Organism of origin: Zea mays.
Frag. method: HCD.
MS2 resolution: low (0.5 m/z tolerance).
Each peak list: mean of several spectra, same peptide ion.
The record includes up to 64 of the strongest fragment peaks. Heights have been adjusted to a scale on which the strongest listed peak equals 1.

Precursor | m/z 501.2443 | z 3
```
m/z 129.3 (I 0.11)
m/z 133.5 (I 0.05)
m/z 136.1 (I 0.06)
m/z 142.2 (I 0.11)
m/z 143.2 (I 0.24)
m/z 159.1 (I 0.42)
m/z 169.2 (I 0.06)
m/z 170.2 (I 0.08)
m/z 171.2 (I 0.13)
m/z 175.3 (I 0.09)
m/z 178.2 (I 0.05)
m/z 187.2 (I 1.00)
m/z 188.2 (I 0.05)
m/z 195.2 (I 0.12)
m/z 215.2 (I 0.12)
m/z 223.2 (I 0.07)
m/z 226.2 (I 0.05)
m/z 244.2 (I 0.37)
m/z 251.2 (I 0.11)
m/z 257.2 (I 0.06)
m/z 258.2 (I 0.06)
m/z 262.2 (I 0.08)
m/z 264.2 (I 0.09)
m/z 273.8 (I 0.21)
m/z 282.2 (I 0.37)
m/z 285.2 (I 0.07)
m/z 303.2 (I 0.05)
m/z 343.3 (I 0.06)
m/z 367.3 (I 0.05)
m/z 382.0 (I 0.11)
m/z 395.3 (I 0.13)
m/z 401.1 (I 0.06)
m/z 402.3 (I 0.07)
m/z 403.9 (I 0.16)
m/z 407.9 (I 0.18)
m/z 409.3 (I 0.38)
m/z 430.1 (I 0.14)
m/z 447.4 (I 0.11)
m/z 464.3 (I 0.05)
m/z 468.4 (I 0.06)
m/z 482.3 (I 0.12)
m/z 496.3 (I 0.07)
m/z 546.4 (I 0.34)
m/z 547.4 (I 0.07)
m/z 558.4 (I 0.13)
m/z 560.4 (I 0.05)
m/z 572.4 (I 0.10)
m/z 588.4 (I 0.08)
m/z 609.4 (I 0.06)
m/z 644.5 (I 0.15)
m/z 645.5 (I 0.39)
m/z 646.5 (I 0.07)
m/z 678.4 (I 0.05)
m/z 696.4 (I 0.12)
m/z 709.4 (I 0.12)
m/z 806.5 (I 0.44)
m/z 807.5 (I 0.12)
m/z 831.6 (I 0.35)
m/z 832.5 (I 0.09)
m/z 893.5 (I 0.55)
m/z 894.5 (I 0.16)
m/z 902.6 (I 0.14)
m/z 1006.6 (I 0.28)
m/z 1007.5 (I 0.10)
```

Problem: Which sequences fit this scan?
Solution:
1) DVSGHLSPYHFSR (near certain, 99%)

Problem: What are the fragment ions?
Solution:
  136.1 immonium Y
  175.3 y1
  187.2 a2
  215.2 b2
  244.2 y2-18
  262.2 y2
  273.8 y4^2+
  382.0 y9^3+
  403.9 y6^2+
  409.3 y3
  430.1 y11^3+
  447.4 y7^2+
  496.3 b5
  546.4 y4
  572.4 y9^2+
  609.4 b6
  644.5 y11^2+
  678.4 b7-18
  696.4 b7
  709.4 y5
  806.5 y6
  807.5 y6 13C
  893.5 y7
  894.5 y7 13C
  1006.6 y8
  1007.5 y8 13C